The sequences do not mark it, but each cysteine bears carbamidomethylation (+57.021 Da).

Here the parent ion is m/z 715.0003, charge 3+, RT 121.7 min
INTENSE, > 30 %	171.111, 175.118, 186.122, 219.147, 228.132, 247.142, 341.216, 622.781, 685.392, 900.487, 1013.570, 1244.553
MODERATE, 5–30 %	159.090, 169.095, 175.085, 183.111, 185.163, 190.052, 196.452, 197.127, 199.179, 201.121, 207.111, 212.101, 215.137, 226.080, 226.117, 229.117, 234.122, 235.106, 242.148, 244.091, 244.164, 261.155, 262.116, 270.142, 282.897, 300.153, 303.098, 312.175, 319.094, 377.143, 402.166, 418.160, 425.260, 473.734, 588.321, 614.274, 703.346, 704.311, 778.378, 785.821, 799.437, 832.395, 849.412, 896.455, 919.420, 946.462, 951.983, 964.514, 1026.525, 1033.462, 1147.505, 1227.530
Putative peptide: FVINFDYPNNSEDYIHR - 0.99
Mods: none | Calculated monoisotopic mass: 2141.9807 Da | Explained intensity: 36% | From protein: RNA helicase (DDX5, A0A671TY49) | Protein positions: 431-447 | Precursor neutral mass: 2141.979 Da | Order not fixed by the main ion series: F1-V2, I3-D6
Assignments: {"175.118": "y1", "219.147": "a2", "247.142": "b2", "312.175": "y2", "377.143": "NFD internal", "425.260": "y3", "588.321": "y4", "614.274": "y10-NH3^2", "622.781": "y10^2", "703.346": "y5", "704.311": "y11^2", "832.395": "y6", "919.420": "y7", "1033.462": "y8", "1147.505": "y9", "1227.530": "y10-NH3", "1244.553": "y10"}

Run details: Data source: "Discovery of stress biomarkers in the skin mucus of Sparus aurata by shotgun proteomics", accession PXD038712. The specimen is from Sparus aurata. Experimental condition: material: skin mucus; treatment: repeated net-handling. Cleaved with trypsin. The instrument in this experiment was Q Exactive.